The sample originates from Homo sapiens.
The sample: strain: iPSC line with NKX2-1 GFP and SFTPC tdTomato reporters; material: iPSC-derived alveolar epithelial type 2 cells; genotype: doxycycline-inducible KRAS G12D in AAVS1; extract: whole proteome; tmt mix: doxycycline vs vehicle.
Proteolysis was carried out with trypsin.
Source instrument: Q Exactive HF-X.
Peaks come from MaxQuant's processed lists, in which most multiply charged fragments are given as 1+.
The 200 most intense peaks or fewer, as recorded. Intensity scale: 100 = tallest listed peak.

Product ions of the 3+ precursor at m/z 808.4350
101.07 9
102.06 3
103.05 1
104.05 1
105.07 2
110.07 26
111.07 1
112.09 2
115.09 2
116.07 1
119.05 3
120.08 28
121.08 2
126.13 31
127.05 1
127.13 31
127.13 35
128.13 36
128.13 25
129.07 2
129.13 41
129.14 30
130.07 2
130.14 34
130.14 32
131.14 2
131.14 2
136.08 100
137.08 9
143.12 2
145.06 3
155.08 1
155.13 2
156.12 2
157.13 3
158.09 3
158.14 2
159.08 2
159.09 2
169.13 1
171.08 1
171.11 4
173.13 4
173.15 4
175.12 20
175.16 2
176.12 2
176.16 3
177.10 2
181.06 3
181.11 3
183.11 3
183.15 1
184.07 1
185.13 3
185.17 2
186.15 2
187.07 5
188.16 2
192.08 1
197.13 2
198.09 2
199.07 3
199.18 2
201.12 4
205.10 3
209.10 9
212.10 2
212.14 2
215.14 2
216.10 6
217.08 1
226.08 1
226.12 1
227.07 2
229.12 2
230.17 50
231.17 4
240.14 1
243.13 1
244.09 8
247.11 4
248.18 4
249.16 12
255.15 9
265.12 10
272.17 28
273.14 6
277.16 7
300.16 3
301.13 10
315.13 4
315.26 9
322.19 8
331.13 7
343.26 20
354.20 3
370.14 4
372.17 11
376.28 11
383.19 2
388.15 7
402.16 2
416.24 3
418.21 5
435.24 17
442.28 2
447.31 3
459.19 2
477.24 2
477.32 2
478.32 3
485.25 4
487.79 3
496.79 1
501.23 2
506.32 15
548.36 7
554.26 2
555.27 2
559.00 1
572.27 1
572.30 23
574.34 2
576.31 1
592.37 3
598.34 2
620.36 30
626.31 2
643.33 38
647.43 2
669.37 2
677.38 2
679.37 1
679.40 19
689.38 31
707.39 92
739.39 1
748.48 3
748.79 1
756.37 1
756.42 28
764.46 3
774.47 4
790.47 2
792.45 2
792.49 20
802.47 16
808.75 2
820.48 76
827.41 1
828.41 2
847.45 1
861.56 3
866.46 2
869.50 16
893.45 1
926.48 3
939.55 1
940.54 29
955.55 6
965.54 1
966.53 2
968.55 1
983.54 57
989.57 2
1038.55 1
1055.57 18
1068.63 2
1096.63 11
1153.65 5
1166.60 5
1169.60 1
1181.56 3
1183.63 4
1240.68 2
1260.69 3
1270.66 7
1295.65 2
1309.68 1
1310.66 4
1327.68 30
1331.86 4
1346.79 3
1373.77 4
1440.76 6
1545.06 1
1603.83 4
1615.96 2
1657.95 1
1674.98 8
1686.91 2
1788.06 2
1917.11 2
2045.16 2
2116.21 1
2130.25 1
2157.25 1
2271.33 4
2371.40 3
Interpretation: [+229.1629]-IYNSIYIGSQDALIAHYPR
Estimated confidence: almost certain, 99%
Molecular formula: C109[13C]4H172N27[15N]O31; Matched intensity: 83%; Backbone bonds with an ion: 18 of 18; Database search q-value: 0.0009; Protein: Splicing factor 3B subunit 1 (SF3B1, O75533); Taxon: Homo sapiens; Order not shown by the fragments: none
Fragment assignments:
| m/z | ion |
|---|---|
| 101.07 | immonium Q |
| 110.07 | immonium H |
| 111.07 | immonium H M+1 |
| 112.09 | immonium R-NH3 |
| 126.13 | reporter ion |
| 127.05 | GS-H2O internal |
| 127.13 | reporter ion |
| 127.13 | reporter ion |
| 128.13 | reporter ion |
| 128.13 | reporter ion |
| 129.13 | reporter ion |
| 129.14 | reporter ion |
| 130.14 | reporter ion |
| 130.14 | reporter ion |
| 131.14 | reporter ion |
| 131.14 | reporter ion |
| 136.08 | immonium Y |
| 137.08 | immonium Y M+1 |
| 143.12 | IG-CO internal |
| 145.06 | GS internal |
| 157.13 | AL-CO internal |
| 158.09 | y1-NH3+ |
| 159.08 | DA-CO internal |
| 171.11 | IG internal |
| 173.13 | SI-CO internal |
| 175.12 | y1+ |
| 176.12 | y1+ M+1 |
| 181.11 | AH-CO internal |
| 183.11 | SI-H2O internal |
| 185.13 | AL internal |
| 187.07 | DA internal |
| 198.09 | SQ-H2O internal |
| 201.12 | SI internal |
| 209.10 | AH internal |
| 216.10 | SQ internal |
| 230.17 | intact tag |
| 231.17 | intact tag M+1 |
| 244.09 | QD internal |
| 249.16 | IY-CO internal |
| 255.15 | y2-NH3+ |
| 272.17 | y2+ |
| 273.14 | HY-CO internal |
| 277.16 | IY internal |
| 300.16 | DAL internal |
| 301.13 | HY internal |
| 315.13 | QDA internal |
| 315.26 | a1+ |
| 322.19 | IAH internal |
| 331.13 | SQD internal |
| 343.26 | b1+ |
| 372.17 | AHY internal |
| 388.15 | GSQD internal |
| 402.16 | SQDA internal |
| 418.21 | y3-NH3+ |
| 435.24 | y3+ |
| 478.32 | a2+ |
| 485.25 | IAHY internal |
| 506.32 | b2+ |
| 555.27 | y4-NH3+ |
| 572.30 | y4+ |
| 592.37 | a3+ |
| 620.36 | b3+ |
| 626.31 | y5-NH3+ |
| 643.33 | y5+ |
| 679.40 | a4+ |
| 689.38 | b4-H2O+ |
| 707.39 | b4+ |
| 739.39 | y6-NH3+ |
| 756.42 | y6+ |
| 792.49 | a5+ |
| 802.47 | b5-H2O+ |
| 820.48 | b5+ |
| 869.50 | y7+ |
| 940.54 | y8+ |
| 955.55 | a6+ |
| 965.54 | b6-H2O+ |
| 983.54 | b6+ |
| 1038.55 | y9-NH3+ |
| 1055.57 | y9+ |
| 1096.63 | b7+ |
| 1153.65 | b8+ |
| 1166.60 | y10-NH3+ |
| 1183.63 | y10+ |
| 1240.68 | b9+ |
| 1270.66 | y11+ |
| 1309.68 | y12-H2O+ |
| 1310.66 | y12-NH3+ |
| 1327.68 | y12+ |
| 1440.76 | y13+ |
| 1603.83 | y14+ |